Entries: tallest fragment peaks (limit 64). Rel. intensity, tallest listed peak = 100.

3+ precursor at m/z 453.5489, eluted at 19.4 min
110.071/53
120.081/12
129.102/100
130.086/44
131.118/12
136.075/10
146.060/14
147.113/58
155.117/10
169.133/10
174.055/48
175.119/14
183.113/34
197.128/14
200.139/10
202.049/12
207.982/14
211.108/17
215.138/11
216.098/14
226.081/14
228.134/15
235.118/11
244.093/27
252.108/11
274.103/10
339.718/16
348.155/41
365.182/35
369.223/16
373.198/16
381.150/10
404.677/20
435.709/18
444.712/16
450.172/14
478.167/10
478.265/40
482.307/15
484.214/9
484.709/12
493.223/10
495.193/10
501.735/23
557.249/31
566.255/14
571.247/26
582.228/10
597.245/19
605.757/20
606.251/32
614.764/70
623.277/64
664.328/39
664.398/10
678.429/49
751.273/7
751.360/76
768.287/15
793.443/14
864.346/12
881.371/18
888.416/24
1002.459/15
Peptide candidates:
1. LNENHSGELW(+31.99)K (90%)
Chemical formula: C58H87N17O21 | Mass error: -1.0 ppm | Intensity explained: 63% | Source protein: Scaffold protein ILK (ILK, Q13418) | Taxon: Homo sapiens | Observed mass: 1357.625 Da
Fragment matches:
110.071/53 = imm(H)
120.081/12 = ?
129.102/100 = y1-H2O
130.086/44 = y1-NH3
131.118/12 = ?
136.075/10 = ?
146.060/14 = ?
147.113/58 = y1
155.117/10 = ?
169.133/10 = ?
174.055/48 = ?
175.119/14 = ?
183.113/34 = ?
197.128/14 = ?
200.139/10 = a2
202.049/12 = ?
207.982/14 = ?
211.108/17 = b2-NH3
215.138/11 = ?
216.098/14 = int NE-CO
226.081/14 = int NE-H2O
228.134/15 = b2
235.118/11 = ?
244.093/27 = int NE
252.108/11 = int NH
274.103/10 = int SGE
339.718/16 = ?
348.155/41 = b6 2+
365.182/35 = y2
369.223/16 = ?
373.198/16 = ?
381.150/10 = int ENH
404.677/20 = ?
435.709/18 = y7-H2O 2+
444.712/16 = y7 2+
450.172/14 = ?
478.167/10 = ?
478.265/40 = y3
482.307/15 = ?
484.214/9 = ?
484.709/12 = ?
493.223/10 = y8-NH3 2+
495.193/10 = int NENH
501.735/23 = y8 2+
557.249/31 = y9-H2O 2+
566.255/14 = y9 2+
571.247/26 = ?
582.228/10 = ?
597.245/19 = ?
605.757/20 = ?
606.251/32 = ?
614.764/70 = y10-NH3 2+
623.277/64 = y10 2+
664.328/39 = y5
664.398/10 = ?
678.429/49 = ?
751.273/7 = ?
751.360/76 = y6
768.287/15 = ?
793.443/14 = ?
864.346/12 = b8-NH3
881.371/18 = b8
888.416/24 = y7
1002.459/15 = y8

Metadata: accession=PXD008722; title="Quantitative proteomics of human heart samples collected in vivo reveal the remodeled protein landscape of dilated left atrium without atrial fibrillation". The sample was taken from Homo sapiens. Peptides were produced with trypsin as the protease. Instrument: Q Exactive, HCD.